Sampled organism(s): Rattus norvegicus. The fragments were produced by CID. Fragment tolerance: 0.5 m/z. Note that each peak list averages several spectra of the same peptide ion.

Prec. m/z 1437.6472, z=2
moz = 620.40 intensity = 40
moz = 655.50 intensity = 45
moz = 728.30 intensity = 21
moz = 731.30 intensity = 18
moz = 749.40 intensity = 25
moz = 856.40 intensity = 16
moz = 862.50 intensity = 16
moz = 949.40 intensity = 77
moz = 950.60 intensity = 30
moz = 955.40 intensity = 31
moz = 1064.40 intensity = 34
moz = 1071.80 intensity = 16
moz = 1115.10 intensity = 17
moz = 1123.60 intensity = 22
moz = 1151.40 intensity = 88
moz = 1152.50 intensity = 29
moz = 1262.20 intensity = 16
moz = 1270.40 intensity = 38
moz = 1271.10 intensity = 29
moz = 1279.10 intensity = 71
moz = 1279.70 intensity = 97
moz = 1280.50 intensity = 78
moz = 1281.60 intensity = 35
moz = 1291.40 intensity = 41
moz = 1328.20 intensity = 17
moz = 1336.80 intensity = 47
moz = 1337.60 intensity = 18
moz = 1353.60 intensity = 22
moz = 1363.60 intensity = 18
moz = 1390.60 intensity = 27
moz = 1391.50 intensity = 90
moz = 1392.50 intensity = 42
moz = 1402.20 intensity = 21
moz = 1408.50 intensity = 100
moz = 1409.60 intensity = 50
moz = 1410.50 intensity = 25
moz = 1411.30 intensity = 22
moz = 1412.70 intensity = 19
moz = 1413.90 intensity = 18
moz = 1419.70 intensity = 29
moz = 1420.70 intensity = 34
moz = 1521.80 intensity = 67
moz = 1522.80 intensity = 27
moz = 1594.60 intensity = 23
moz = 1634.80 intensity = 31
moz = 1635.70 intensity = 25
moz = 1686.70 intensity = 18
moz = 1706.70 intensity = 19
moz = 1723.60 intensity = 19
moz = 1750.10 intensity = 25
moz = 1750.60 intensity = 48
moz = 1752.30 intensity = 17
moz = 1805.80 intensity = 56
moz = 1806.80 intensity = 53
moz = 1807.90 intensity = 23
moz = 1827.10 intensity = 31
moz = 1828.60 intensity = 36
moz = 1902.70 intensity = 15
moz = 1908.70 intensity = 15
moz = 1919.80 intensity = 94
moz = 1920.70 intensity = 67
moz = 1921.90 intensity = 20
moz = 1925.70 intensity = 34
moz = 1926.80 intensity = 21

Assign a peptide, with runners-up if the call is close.
SDDPVDVQVNGNLIQESDSLESEDNR, 0.99

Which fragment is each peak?
y12 (1408.50); y17 (1919.80); y12-NH3 (1391.50); y10 (1151.40); y11 (1280.50); y8 (949.40); y23^2 (1279.10); y13 (1521.80); y17 13C (1920.70); y16 (1805.80); y16 13C (1806.80); y12 13C (1409.60); y24^2 (1336.80); y12-NH3 13C (1392.50); y5 (620.40); y11 13C (1281.60); y9 (1064.40); b18 (1925.70); b9 (955.40); y14 (1634.80); y8 13C (950.60); y10 13C (1152.50); y12-H2O (1390.60); y13 13C (1522.80); y6 (749.40); y14 13C (1635.70); b15 (1594.60); b13 (1353.60); y20^2 (1123.60); b7 (728.30); b18 13C (1926.80); b16-NH3 (1706.70); y6-H2O (731.30); b8 (856.40); y7 (862.50); y17-NH3 (1902.70)